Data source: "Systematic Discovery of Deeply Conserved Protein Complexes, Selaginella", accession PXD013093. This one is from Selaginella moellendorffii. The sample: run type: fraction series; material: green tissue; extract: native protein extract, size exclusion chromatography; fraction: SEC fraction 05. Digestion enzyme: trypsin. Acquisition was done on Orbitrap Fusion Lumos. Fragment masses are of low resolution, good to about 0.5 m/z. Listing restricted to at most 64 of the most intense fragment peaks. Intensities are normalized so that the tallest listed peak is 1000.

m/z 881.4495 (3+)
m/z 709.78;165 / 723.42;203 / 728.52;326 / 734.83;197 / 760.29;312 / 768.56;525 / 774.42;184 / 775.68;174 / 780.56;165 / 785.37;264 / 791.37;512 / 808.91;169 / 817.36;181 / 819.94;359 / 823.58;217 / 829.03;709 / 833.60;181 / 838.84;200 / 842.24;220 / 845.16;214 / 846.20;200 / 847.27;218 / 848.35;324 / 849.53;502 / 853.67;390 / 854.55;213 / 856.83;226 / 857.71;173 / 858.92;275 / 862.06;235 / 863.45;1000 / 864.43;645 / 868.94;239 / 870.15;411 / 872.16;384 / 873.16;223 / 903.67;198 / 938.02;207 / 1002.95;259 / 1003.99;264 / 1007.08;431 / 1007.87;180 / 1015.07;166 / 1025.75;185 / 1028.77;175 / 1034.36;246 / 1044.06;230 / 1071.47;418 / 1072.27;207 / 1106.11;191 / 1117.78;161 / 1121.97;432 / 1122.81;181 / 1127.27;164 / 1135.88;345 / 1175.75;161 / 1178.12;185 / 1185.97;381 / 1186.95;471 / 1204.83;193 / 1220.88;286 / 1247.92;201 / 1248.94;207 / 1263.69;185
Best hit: SAITEEHIGSQLEGSTVQQAVSDKK, 99%
Elemental formula: C110H184N32O43
Precursor error: +2.7 ppm
Intensity explained: 16%
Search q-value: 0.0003
Matched peaks:
mz,ion
791.37,y22^3
829.03,y23^3
903.67,y8
938.02,y18^2
1071.47,y20^2
1135.88,y21^2
1185.97,y22^2
1248.94,b24^2